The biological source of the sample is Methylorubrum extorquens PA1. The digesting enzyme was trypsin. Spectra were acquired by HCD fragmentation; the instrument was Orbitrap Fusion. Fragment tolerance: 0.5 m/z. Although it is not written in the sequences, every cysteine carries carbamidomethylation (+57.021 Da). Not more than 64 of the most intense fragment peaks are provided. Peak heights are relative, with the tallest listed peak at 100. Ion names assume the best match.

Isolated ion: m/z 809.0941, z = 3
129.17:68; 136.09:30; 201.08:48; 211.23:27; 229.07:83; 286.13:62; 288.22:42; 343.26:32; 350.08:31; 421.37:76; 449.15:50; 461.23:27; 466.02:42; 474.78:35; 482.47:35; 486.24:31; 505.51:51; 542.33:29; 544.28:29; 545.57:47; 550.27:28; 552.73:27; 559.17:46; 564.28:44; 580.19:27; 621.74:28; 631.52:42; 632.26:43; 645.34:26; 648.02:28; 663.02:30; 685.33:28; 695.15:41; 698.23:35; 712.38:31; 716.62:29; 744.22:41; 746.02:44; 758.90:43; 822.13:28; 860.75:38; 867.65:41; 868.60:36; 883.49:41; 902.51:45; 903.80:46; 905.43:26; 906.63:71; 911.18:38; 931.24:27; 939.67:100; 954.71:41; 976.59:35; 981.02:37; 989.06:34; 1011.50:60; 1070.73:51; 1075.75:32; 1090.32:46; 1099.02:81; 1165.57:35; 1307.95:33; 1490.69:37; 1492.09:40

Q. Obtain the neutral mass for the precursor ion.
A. 2424.260 Da, found by subtracting 1.00728 from the m/z and multiplying the difference by 3.

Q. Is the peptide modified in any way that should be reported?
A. No, nothing to report.

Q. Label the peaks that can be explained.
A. y2 288.22, y8 902.51, y13 1490.69, y13++ 746.02, y15++ 860.75, y16++ 903.80, y17++ 939.67, y18++ 989.06, y19++ 1070.73, y20++ 1099.02, b2 229.07, b3 286.13, b4 449.15, b13++ 698.23, b18++ 954.71, a2 201.08, Y immonium 136.09

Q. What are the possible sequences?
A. {"VEGYVASTKPLSYQGTLIDDIR": "99%"}

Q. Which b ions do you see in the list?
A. b2, b3, b4, b13 and b18.

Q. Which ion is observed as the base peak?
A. Assignment for m/z 939.67: y17++, i.e. the last 17 residues (ASTKPLSYQGTLIDDIR), charge 2+.